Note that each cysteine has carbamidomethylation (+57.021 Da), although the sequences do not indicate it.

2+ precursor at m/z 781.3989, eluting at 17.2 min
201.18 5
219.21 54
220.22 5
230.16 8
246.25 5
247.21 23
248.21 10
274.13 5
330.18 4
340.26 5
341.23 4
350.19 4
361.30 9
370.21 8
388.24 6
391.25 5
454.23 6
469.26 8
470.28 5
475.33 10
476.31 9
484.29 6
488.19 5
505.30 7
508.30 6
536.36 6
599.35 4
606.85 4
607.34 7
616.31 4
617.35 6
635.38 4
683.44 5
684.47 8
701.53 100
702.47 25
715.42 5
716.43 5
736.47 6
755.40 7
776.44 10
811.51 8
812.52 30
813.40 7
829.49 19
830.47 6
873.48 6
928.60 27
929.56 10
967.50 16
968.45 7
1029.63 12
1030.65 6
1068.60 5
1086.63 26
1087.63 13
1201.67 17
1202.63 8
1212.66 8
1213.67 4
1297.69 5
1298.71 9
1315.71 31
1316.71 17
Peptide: FVNDGTVQPENLTK - confident, 99%
Modifications: none | Elemental formula: C68H108N18O24 | Calculated monoisotopic mass: 1560.7784 Da | Matched intensity: 72% | Bond coverage: 9 of 13 | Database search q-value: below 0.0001 | Precursor neutral mass: 1560.783 Da
Assignments: y2 (248.21), y4 (475.33), y6 (701.53), y7 (829.49), y8 (928.60), y9 (1029.63), y10 (1086.63), y11 (1201.67), y12 (1315.71), b2 (247.21), b4 (476.31), y6-H2O (683.44), y6-NH3 (684.47), y7-H2O (811.51), y7-NH3 (812.52), y10-H2O (1068.60), y12-NH3 (1298.71), b6-H2O (616.31), b6-NH3 (617.35), b7-H2O (715.42), b7-NH3 (716.43), a2 (219.21), a5 (505.30), y2-H2O or b2-NH3 (230.16), b3 or y3 (361.30), y6 isotope (702.47), y7-NH3 isotope (813.40), y7 isotope (830.47), y8 isotope (929.56), y9 isotope (1030.65), y11 isotope (1202.63), y12 isotope (1316.71)

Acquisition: The biological material was derived from Nitrosopumilus maritimus SCM1. Sample conditions: strain: SCM1; material: whole cells; medium: trace metal clean medium with 1 mM ammonia. Digested with trypsin. The experiment used Orbitrap Fusion as its mass spectrometer. Fragments were measured at unit resolution, so match them within 0.5 m/z.